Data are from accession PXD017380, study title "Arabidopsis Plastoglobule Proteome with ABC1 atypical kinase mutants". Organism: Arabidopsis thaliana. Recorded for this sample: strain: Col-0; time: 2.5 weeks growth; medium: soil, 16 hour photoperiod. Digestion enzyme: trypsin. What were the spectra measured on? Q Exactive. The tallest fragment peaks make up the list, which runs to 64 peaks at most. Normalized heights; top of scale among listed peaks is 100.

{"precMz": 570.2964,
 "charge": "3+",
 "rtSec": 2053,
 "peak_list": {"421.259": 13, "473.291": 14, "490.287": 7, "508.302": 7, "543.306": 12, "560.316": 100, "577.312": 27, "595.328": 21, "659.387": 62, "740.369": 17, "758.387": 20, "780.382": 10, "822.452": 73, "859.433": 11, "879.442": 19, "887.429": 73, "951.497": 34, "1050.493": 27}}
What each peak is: 473.29 = y4+ | 560.32 = y5+ | 659.39 = y6+ | 822.45 = y7+ | 951.50 = y8+ | 421.26 = b4+ | 595.33 = b6+ | 758.39 = b7+ | 887.43 = b8+ | 1050.49 = b9+ | 490.29 = b5-H2O+ | 577.31 = b6-H2O+ | 740.37 = b7-H2O+ | 859.43 = a8+
Putative IDs:
1. HAVLSSYEYVSQGLR | 0.99
Chemical formula: C76H117N21O24
Calculated mass: 1707.8580 Da
Matched intensity: 91%
Backbone bonds with an ion: 7 of 14
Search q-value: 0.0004
Precursor neutral mass: 1707.867 Da